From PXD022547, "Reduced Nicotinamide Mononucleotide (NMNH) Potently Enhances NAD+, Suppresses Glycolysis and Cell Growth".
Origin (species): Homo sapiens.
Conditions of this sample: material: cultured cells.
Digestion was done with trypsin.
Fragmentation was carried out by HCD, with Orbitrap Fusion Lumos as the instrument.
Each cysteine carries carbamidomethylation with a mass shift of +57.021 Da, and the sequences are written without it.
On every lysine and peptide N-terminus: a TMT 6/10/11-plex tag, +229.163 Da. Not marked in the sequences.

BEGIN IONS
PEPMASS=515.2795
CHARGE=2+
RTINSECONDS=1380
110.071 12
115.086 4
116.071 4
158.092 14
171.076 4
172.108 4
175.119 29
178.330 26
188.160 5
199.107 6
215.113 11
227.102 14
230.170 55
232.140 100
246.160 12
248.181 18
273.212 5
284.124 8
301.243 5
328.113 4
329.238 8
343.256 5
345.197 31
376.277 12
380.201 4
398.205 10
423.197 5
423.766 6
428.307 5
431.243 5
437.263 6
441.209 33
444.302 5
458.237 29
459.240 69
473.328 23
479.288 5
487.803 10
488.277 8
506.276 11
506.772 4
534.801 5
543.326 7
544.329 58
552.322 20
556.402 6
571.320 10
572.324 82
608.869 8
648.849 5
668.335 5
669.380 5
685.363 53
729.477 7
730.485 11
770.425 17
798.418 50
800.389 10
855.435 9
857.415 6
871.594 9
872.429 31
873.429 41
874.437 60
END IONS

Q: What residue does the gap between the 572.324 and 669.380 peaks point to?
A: Delta = 97.056; match: proline (P) (residue mass 97.053).

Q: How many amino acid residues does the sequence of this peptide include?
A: 7 residues in total.

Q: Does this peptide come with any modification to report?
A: The answer is no.

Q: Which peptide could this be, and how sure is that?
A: DNIPEGR
Confidence: very high, 99%

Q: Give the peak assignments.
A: y1 = 175.119 | y2 = 232.140 | y4 = 458.237 | y5 = 571.320 | y6 = 685.363 | b1 = 345.197 | b2 = 459.240 | b3 = 572.324 | b4 = 669.380 | b5 = 798.418 | b6 = 855.435 | y1-NH3 = 158.092 | y2-NH3 = 215.113 | y4-NH3 = 441.209 | y6-NH3 = 668.335 | a2 = 431.243 | a3 = 544.329 | a5 = 770.425 | prec-H2O++ = 506.276 | prec-NH3++ = 506.772 | PE-CO internal = 199.107 | PE internal = 227.102 | PEG internal = 284.124 | intact tag = 230.170